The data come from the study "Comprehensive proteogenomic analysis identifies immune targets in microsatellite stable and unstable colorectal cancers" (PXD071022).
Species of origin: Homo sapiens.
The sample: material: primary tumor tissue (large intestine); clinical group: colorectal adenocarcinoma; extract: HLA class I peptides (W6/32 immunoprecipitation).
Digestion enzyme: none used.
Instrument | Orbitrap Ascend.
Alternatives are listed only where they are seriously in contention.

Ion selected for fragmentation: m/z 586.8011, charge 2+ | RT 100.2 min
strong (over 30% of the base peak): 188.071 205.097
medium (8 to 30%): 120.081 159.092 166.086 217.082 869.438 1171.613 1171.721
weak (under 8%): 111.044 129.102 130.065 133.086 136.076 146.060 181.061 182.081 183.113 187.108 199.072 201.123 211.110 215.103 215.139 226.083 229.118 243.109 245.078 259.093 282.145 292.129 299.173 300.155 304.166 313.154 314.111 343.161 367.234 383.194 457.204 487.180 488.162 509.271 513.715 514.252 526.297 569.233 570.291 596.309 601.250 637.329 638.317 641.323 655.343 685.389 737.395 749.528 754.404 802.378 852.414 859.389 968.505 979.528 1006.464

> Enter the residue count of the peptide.
Residue count: 10.

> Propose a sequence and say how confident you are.
  EVALNQVDVW: very high

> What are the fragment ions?
- y1, 205.097
- immonium W, 159.092
- b8, 869.438
- y2, 304.166
- b6-H2O, 637.329
- a2, 201.123
- internal NQVD, 457.204
- b6, 655.343
- b2, 229.118
- b6-NH3, 638.317
- b9, 968.505
- b5-H2O, 509.271
- b3-H2O, 282.145
- b8-NH3, 852.414
- b7, 754.404
- b3, 300.155
- b2-H2O, 211.110
- internal QVD, 343.161
- internal ALN, 299.173

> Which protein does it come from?
ER membrane protein complex subunit 9 (EMC9, Q9Y3B6), residues 61 to 70.